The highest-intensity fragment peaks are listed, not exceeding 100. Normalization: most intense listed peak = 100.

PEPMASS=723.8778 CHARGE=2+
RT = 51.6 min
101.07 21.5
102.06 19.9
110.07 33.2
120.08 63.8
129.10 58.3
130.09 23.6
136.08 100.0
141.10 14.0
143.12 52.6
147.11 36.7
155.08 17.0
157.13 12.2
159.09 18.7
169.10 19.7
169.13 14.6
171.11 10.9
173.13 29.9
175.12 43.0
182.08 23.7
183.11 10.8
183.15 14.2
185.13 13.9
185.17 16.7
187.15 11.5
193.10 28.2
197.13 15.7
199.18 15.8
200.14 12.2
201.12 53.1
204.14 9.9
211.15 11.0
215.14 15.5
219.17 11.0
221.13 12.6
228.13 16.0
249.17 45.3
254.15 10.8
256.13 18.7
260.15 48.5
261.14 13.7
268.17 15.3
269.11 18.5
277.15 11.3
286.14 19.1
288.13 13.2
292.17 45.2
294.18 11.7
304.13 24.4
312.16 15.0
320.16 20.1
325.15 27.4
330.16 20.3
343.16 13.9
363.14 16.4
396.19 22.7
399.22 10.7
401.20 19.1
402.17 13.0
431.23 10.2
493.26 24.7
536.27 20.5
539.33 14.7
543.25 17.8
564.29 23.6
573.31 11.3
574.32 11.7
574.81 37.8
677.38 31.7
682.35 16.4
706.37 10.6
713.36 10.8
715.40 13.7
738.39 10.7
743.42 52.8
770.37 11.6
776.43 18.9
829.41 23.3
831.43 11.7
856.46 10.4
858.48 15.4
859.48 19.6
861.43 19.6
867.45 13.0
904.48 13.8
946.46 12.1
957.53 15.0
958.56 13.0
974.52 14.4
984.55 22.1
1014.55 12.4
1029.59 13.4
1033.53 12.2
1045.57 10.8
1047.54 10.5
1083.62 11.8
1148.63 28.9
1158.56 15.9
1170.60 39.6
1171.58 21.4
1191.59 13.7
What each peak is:
ion	m/z
y1	175.12
y4	493.26
y5	564.29
y6	677.38
y7	776.43
y9	1033.53
y11	1191.59
b3	256.13
b4	343.16
b6	543.25
b8	770.37
b12	1158.56
b4-H2O	325.15
b5-H2O	396.19
a3	228.13
Imm-Q	101.07
Imm-E	102.06
Imm-F	120.08
Leading candidate: [Formyl]-GAVSAEQVIAGFNR
How sure: fairly high, 85%
Modified residues: formylation on the N-terminus
Calculated monoisotopic mass: 1445.7263 Da
Precursor mass error: +10.2 ppm
Protein: Prefoldin subunit 2 (PFDN2, Q9UHV9)
Protein's organism: Homo sapiens
Precursor neutral mass: 1445.741 Da
Residues the ladder does not order: G1-V3, G11-F12

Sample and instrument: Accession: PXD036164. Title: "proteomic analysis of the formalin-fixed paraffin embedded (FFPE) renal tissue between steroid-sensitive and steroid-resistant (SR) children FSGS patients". Sample from Homo sapiens. FFPE sections deparaffinized (xylene, ethanol series), lysed/reduced/alkylated at 99°C, trypsin digested, C18 desalted; EASY-nLC 1200 C18 75 min gradient on Q Exactive HF-X, DDA, HCD. Experimental condition: material: kidney biopsy, formalin-fixed paraffin-embedded; clinical group: focal segmental glomerulosclerosis (children). Proteins were cut into peptides with trypsin. Fragmentation = HCD.